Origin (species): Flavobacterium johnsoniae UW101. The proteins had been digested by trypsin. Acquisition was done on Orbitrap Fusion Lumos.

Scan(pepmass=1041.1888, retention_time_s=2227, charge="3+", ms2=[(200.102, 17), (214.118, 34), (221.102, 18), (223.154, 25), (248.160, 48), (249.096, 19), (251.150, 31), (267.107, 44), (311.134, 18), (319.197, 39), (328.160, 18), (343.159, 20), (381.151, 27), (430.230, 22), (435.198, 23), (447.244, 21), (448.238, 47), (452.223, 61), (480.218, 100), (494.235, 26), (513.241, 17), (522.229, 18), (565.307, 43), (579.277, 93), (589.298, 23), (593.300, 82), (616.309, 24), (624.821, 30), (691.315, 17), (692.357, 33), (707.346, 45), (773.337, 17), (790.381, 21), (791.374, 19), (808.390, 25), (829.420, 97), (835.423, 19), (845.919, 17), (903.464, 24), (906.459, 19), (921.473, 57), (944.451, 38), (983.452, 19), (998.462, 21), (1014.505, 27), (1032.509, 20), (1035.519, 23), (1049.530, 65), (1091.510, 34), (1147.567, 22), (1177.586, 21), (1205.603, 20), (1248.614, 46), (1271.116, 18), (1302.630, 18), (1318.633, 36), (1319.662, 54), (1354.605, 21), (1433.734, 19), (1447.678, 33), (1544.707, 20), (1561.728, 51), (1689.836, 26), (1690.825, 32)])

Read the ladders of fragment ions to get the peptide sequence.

Charge 3+ and m/z 1041.1888 put the neutral mass of the precursor at 3120.545 Da.

y ions read from the C-terminal end; the starting point is water plus a proton (19.018):
y2 248.160: +229.142 = a gap that may be K + T (this step gives no order)
y3 319.197: +71.037 = A
y4 448.238: +129.041 = E
y5 579.277: +131.039 = M
y6 692.357: +113.080 = L/I
y7 829.420: +137.063 = H
y8 944.451: +115.031 = D
y9 1091.510: +147.059 = F
y11 1318.633: +227.123 = a gap that may be A + R, or L/I + N, or Q + V (this step gives no order)
y12 1447.678: +129.045 = E
y13 1561.728: +114.050 = N
Whole peptide (MH+) minus the last y ion: 1559.82 = residues not identified by this step

From a start of one proton (1.007), the b ions read from the N-terminal end:
b2 214.118: +213.111 = a gap that may be G + R, or N + V (this step gives no order)
b3 343.159: +129.041 = E
b4 480.218: +137.059 = H
b5 593.300: +113.082 = L/I
b6 707.346: +114.046 = N
b7 808.390: +101.044 = T
b8 921.473: +113.083 = L/I
b9 1049.530: +128.057 = Q
b10 1177.586: +128.056 = Q
b11 1248.614: +71.028 = A
b12 1319.662: +71.048 = A

Joining the ladders at b 1319.662 and y 1561.728: 241.17 = a gap that may be K + L/I (this step gives no order)

Putting the steps together: [213.111 Da]EHLNTLQQAA[241.17 Da]NE[227.123 Da]FDHLMEA[229.142 Da]. This is not a full sequence. Mass does not tell L from I, so L stands for either.

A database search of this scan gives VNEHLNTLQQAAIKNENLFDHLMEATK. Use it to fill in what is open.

213.111: VN, 213.111 by calculation
241.17: IK, 241.179 by calculation
227.123: NL, 227.127 by calculation
229.142: TK, 229.143 by calculation
The whole peptide comes to 3120.566 Da, against 3120.545 measured.

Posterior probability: 99%
Interpreted peaks: 200.102 internal QA, 214.118 b2, 223.154 internal HL-CO, 248.160 y2, 249.096 internal EH-H2O, 251.150 internal HL, 267.107 internal EH, 319.197 y3, 328.160 internal QQA, 343.159 b3, 381.151 internal NEH, 430.230 y4-H2O, 448.238 y4, 452.223 a4, 480.218 b4, 494.235 internal NEHL, 513.241 internal LFDH, 565.307 a5, 579.277 y5, 589.298 b10²⁺, 593.300 b5, 616.309 b11-NH3²⁺, 624.821 b11²⁺, 692.357 y6, 707.346 b6, 790.381 b7-H2O, 808.390 b7, 829.420 y7, 903.464 b8-H2O, 921.473 b8, 944.451 y8, 1032.509 b9-NH3, 1035.519 prec-NH3³⁺, 1049.530 b9, 1091.510 y9, 1177.586 b10, 1248.614 b11, 1302.630 b12-NH3, 1318.633 y11, 1319.662 b12, 1447.678 y12, 1544.707 y13-NH3, 1561.728 y13